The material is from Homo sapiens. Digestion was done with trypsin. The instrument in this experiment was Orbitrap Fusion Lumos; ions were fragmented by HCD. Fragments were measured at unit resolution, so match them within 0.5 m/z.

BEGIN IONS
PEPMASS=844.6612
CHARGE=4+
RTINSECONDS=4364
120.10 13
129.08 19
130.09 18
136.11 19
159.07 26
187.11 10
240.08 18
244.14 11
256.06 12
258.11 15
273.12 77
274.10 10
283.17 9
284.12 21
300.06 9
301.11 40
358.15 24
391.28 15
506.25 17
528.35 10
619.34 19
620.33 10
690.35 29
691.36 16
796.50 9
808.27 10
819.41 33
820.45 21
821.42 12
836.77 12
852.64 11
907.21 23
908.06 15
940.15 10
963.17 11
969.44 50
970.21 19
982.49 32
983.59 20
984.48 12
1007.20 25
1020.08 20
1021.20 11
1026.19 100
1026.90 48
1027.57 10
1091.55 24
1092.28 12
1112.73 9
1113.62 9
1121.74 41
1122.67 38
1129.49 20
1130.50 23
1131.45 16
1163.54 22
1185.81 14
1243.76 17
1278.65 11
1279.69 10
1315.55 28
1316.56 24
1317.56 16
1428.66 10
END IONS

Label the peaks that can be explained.
y3 (391.28), y4 (506.25), y5 (619.34), y6 (690.35), y7 (819.41), y8 (982.49), y9 (1129.49), y11 (1315.55), y12 (1428.66), y19++ (1121.74), y20++ (1185.81), y22++ (1278.65), y24+++ (940.15), y25+++ (969.44), y27+++ (1026.19), b2 (301.11), b3 (358.15), b2-H2O (283.17), b2-NH3 (284.12), a2 (273.12), y23+++ or y15++ (907.21), immonium F (120.10), immonium Y (136.11), immonium W (159.07), y5 iso1 (620.33), y6 iso1 (691.36), y8 iso1 (983.59), y11 iso1 (1316.56)

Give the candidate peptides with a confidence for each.
1. NWGLSVYADKPETTKEQLGEFYEALDCLR: secure

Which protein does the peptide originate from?
Alpha-1-acid glycoprotein 1 (ORM1, P02763), residues 139 to 167.